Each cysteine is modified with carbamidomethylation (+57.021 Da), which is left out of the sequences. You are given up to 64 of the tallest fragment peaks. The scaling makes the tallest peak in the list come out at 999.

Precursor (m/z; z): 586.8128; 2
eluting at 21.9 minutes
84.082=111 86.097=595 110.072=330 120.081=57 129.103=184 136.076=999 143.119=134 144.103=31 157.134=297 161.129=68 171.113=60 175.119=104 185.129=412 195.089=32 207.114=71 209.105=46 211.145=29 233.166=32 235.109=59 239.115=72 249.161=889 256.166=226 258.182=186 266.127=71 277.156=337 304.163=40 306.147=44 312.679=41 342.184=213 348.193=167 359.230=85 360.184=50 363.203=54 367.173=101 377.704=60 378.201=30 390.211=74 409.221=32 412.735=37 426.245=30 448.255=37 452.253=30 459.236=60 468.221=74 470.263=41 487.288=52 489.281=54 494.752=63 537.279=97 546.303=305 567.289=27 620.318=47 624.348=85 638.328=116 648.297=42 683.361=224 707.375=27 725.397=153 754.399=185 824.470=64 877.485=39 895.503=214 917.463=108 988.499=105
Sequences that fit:
- ALAYAHGVGGTR - 0.99
Modifications: none
Formula: C51H81N17O15
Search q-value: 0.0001
Species: Kuenenia stuttgartiensis
Precursor neutral mass: 1171.611 Da
Ion assignments: 86.10 immonium L/I, 110.07 immonium H, 136.08 immonium Y, 157.13 a2, 175.12 y1, 185.13 b2, 195.09 int. HG, 207.11 int. AY-CO, 209.11 int. AH, 235.11 int. AY, 256.17 b3, 266.13 int. AHG, 306.15 int. AYA, 342.18 y7(2+), 348.19 int. LAY, 377.70 y8(2+), 390.21 y4, 459.24 y9(2+), 489.28 y5, 494.75 y10(2+), 546.30 y6, 683.36 y7, 754.40 y8, 917.46 y9, 988.50 y10

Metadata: Species in the dataset: Candidatus Kuenenia stuttgartensis and Candidatus Brocadia sapporoensis. Sample conditions: material: enrichment culture biomass. Peptides were produced with trypsin as the protease. These are HCD spectra acquired on Q Exactive.